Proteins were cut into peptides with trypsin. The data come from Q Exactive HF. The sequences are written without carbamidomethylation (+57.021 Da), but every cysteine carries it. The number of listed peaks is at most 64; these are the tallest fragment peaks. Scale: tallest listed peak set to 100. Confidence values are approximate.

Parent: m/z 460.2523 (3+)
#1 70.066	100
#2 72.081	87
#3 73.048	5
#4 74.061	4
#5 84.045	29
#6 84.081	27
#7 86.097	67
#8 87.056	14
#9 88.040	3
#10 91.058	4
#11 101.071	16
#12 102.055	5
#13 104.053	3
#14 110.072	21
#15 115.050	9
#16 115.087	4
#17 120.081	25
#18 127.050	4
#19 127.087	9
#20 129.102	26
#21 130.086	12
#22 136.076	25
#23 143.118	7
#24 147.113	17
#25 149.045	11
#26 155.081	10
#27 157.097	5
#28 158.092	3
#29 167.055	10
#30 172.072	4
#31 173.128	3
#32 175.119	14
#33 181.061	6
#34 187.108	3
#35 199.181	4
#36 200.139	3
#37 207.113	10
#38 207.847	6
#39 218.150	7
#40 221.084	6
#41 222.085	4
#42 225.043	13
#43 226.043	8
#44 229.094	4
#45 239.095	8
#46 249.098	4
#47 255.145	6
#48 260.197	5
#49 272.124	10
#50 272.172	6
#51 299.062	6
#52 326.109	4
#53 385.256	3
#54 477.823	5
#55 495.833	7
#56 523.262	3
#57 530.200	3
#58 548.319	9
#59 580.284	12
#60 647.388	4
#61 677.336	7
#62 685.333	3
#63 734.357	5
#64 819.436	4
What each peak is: y_1 at 147.113; y_1(2+) at 74.061; y_2 at 260.197; y_1-H2O at 129.102; y_1-NH3 at 130.086; a_1 at 101.071; immonium V at 72.081; immonium Q-NH3 at 84.045; immonium K-NH3 at 84.081; immonium L/I at 86.097; immonium D at 88.040; immonium H at 110.072
Shortlist:
1) QDAVQHAQQLLK	tentative
Measured neutral mass: 1377.735 Da
Probable second peptide in the scan: GGGGNFGPGPGSNFR [z=3] - b_2 at 115.050; b_3 at 172.072; y_1 at 175.119; b_4 at 229.094; y_4 at 523.262; y_5 at 580.284; y_6 at 677.336; y_7 at 734.357